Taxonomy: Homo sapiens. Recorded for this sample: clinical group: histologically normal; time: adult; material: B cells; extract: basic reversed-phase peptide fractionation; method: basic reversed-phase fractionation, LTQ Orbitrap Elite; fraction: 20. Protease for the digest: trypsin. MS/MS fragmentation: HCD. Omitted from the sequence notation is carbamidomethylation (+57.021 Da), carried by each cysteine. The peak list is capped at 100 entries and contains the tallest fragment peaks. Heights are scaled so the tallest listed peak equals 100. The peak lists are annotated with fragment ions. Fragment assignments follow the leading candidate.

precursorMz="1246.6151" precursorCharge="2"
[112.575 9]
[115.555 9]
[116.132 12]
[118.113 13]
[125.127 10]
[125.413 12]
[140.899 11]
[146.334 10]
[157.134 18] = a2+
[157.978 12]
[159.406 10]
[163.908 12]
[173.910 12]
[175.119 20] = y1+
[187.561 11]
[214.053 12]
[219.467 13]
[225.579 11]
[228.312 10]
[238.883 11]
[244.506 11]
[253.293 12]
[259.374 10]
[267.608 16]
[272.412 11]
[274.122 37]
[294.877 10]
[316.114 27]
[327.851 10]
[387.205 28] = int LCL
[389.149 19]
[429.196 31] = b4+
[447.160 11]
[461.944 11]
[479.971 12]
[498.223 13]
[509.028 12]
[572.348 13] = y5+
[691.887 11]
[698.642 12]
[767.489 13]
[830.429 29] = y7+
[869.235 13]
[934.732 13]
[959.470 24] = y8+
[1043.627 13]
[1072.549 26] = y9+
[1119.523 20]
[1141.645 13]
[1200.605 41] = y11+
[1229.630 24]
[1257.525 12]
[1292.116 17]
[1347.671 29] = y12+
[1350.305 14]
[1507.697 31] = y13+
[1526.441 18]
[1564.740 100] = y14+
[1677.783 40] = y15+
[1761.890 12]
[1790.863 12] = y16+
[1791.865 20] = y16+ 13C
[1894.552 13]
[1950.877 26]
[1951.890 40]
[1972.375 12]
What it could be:
- LAEDLCLLGCFGALEEEGNLLR 0.90
PTMs: only the fixed ones; Monoisotopic mass: 2491.2087 Da; Mass error: +2.8 ppm; Explained intensity: 39%; Protein: WD repeat- and FYVE domain-containing protein 4 (WDFY4, Q6ZS81); Protein positions: 711-732; Species: Homo sapiens; Measured neutral mass: 2491.216 Da